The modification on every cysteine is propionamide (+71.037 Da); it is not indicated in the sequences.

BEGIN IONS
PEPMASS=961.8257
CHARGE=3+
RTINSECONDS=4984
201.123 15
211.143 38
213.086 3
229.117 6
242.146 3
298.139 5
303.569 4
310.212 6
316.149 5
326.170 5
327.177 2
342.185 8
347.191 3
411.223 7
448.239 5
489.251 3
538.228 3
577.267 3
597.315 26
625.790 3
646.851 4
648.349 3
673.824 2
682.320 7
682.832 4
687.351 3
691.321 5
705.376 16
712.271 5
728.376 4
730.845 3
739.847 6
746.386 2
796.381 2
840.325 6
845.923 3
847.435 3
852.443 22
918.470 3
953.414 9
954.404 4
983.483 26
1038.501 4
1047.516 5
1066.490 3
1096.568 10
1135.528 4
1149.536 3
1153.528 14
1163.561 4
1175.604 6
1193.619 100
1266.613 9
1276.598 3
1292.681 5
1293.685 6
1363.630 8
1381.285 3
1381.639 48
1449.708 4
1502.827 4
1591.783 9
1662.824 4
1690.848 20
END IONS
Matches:
#1 DISILQCHGDLDPLVPLMFGSLTAEK 99%
Modified residues: only the fixed ones | Formula: C128H207N31O40S2 | Precursor mass error: -0.2 ppm | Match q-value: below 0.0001 | Protein's organism: Bos taurus | Observed mass: 2882.455 Da
Peaks accounted for: 201.123 a2, 211.143 int(PL), 213.086 int(DP), 229.117 b2, 298.139 b3-H2O, 310.212 int(PLV), 316.149 b3, 326.170 int(LDP), 342.185 int(PLM), 347.191 y3, 411.223 b4-H2O, 448.239 y4, 489.251 int(PLMF), 577.267 b10 2+, 597.315 y11 2+, 646.851 y12 2+, 648.349 y6, 682.320 b12-H2O 2+, 691.321 b12 2+, 705.376 y7, 730.845 b13-H2O 2+, 739.847 b13 2+, 845.923 b15 2+, 852.443 y8, 983.483 y9, 1038.501 b9, 1096.568 y10, 1153.528 b10, 1175.604 y11-H2O, 1193.619 y11, 1266.613 b11, 1292.681 y12, 1293.685 y12 13C, 1363.630 b12-H2O, 1381.639 b12, 1502.827 y14, 1591.783 b14, 1690.848 b15

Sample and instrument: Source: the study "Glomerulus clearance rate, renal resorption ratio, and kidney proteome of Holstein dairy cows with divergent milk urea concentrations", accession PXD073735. The sample was prepared from Bos taurus. Recorded for this sample: strain: German Holstein; material: kidney cortex and medulla; medium: total mixed ration, 15% crude protein. For digestion, trypsin was used. Source instrument: Q Exactive HF.